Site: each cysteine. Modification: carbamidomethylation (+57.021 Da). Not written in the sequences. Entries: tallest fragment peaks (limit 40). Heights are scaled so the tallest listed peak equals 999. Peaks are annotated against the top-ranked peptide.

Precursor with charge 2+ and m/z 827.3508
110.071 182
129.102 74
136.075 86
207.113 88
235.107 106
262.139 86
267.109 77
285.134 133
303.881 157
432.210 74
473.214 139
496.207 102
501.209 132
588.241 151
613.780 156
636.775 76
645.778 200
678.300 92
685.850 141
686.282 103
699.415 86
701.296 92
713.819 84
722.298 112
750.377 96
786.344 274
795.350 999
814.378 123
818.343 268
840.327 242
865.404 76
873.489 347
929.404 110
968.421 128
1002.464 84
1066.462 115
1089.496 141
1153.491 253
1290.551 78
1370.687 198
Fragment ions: imm. H at 110.071; y1-H2O at 129.102; imm. Y at 136.075; a2 at 207.113; b2 at 235.107; y2 at 262.139; internal EH at 267.109; y4-CH4SO at 432.210; a4 at 473.214; y4 at 496.207; b4 at 501.209; b5 at 588.241; y10-CH4SO(2+) at 613.780; y10-H2O(2+) at 636.775; y10(2+) at 645.778; y5 at 686.282; y11-H2O(2+) at 701.296; y6-CH4SO at 750.377; precursor-CH4SO(2+) at 795.350; y6 at 814.378; precursor-H2O(2+) at 818.343; b7 at 840.327; y7-CH4SO at 865.404; y7 at 929.404; b8 at 968.421; y8-CH4SO at 1002.464; y8 at 1066.462; y9-CH4SO at 1089.496; y9 at 1153.491; y10 at 1290.551
Candidate: YAEHSHDKW[Trp->Kynurenin]SM[Oxidation]DK [0.90]
Modified residues: oxidation to kynurenine on W9 and oxidation on M11
Calculated mass: 1652.6889 Da
Bonds covered: 9 of 12
Order not shown by the fragments: Y1-A2, S10-M11, D12-K13

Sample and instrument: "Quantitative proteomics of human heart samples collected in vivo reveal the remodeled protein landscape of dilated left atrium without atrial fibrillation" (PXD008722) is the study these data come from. In terms of species, the sample is from Homo sapiens. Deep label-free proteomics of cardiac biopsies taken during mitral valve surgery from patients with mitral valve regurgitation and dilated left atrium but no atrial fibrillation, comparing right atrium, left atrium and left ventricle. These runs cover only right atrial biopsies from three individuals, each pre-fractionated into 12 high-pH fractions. Sample conditions: material: right atrium biopsy; clinical group: mitral valve regurgitation; fraction: 11. Proteolytic enzyme: trypsin. Spectra were recorded on Q Exactive using HCD fragmentation.